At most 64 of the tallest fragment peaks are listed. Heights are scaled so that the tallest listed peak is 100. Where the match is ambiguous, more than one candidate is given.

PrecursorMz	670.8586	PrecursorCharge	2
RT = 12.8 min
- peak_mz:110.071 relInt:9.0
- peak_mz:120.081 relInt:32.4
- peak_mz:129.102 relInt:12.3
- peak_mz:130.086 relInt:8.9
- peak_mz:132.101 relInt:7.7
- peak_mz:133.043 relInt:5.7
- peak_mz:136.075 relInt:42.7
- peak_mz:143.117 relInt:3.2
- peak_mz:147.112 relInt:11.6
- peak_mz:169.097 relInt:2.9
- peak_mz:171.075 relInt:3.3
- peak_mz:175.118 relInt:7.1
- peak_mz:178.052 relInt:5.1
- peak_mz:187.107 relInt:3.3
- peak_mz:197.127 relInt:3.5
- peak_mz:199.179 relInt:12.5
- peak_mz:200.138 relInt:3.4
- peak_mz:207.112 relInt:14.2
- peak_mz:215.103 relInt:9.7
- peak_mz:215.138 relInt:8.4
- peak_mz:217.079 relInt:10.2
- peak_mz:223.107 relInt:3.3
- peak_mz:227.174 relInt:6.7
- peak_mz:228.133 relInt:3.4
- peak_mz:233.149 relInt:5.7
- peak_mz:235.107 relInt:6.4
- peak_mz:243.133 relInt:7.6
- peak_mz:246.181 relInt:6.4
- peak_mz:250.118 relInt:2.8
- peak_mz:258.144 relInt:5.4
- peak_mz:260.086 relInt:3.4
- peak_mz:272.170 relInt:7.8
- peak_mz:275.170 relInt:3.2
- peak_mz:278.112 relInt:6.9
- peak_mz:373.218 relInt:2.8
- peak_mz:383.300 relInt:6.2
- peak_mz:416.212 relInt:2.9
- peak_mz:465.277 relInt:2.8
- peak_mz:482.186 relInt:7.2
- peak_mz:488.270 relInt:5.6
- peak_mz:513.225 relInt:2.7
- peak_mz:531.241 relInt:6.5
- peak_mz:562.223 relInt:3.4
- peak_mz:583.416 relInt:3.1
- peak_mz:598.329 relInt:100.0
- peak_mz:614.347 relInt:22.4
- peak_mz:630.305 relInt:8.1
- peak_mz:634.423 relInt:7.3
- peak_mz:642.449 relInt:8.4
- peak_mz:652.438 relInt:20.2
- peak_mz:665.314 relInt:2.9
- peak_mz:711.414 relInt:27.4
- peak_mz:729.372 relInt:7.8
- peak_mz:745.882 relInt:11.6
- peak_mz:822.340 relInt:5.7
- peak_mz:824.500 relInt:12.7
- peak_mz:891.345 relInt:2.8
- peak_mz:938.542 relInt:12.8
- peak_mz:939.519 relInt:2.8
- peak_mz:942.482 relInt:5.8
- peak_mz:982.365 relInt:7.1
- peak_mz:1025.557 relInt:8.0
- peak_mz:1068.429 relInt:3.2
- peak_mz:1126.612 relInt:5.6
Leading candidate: VDTSNLLPQTPR (confident)
Chemical formula: C57H97N17O20; Calculated mass: 1339.7096 Da; Mass error: -5.2 ppm; Protein: Probable tetraspanin tspA (tspA, Q55CV5)
Peaks accounted for: 175.118 y_1, 272.170 y_2, 373.218 y_3, 598.329 y_5, 711.414 y_6, 824.500 y_7, 938.542 y_8, 1025.557 y_9, 1126.612 y_10, 215.103 b_2, 630.305 b_6, 187.107 a_2, 416.212 internal-TSNL

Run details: The study's record names Dictyostelium discoideum and Salmonella enterica subsp. enterica serovar Typhimurium str. 14028S. Sample details: fraction: gel slice 7. Enzyme: trypsin. Setup: Q Exactive, HCD.